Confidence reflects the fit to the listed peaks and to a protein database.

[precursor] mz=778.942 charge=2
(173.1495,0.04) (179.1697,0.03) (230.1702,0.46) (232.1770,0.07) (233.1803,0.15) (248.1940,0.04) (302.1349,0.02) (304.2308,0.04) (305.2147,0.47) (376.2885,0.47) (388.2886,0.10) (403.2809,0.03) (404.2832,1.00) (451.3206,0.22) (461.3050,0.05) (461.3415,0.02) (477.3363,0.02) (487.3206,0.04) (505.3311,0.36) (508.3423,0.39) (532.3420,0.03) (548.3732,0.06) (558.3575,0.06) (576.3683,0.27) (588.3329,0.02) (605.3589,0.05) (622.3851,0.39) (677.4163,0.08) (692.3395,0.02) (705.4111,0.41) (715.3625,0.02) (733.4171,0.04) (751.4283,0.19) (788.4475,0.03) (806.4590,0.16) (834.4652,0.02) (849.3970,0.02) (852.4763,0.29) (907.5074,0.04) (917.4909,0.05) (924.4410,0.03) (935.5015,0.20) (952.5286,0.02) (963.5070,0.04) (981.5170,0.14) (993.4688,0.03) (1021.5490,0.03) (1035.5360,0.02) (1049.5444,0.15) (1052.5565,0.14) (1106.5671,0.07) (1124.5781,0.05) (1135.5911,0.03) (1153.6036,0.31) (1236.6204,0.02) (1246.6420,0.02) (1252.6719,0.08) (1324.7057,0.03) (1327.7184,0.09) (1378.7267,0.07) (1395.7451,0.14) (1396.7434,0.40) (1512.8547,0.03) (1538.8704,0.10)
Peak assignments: b1 at 404.2832 | a1 at 376.2885 | intact tag at 305.2147 | b4 at 705.4111 | y3 at 622.3851 | y2 at 508.3423 | b2 at 505.3311 | y8 at 1153.6036 | y5 at 852.4763 | b3 at 576.3683 | y1 at 451.3206 | b6 at 935.5015 | y4 at 751.4283 | b5 at 806.4590 | b7 at 1049.5444 | y7 at 1052.5565 | y6 at 981.5170 | a4 at 677.4163 | b8 at 1106.5671 | b3-H2O at 558.3575 | a3 at 548.3732 | b6-H2O at 917.4909 | y3-NH3 at 605.3589 | a6 at 907.5074 | y4-H2O at 733.4171 | b2-H2O at 487.3206 | y6-H2O at 963.5070 | b5-H2O at 788.4475 | y8-H2O at 1135.5911 | a7 at 1021.5490 | a2 at 477.3363 | internal-TAE at 302.1349 | y5-H2O at 834.4652 | y7-NH3 at 1035.5360
First choice: (+304.21)-VTAETENGK(+304.21) (confident, 99%)
Modified residues: a TMTpro tag on the N-terminus and a TMTpro tag on K9 | Share of listed intensity explained: 73% | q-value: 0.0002

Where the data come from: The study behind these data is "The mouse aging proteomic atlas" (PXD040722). organism=Mus musculus. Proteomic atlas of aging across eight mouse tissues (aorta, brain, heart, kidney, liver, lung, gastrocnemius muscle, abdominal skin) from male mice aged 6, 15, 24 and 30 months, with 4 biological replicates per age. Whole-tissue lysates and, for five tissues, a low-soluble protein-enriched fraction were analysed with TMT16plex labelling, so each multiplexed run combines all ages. The sample: strain: C57BL/6J; genotype: wild type; mixed in run: ages 6, 15, 24 and 30 months. Proteins were proteolysed with trypsin. Data were collected on Orbitrap Fusion Lumos.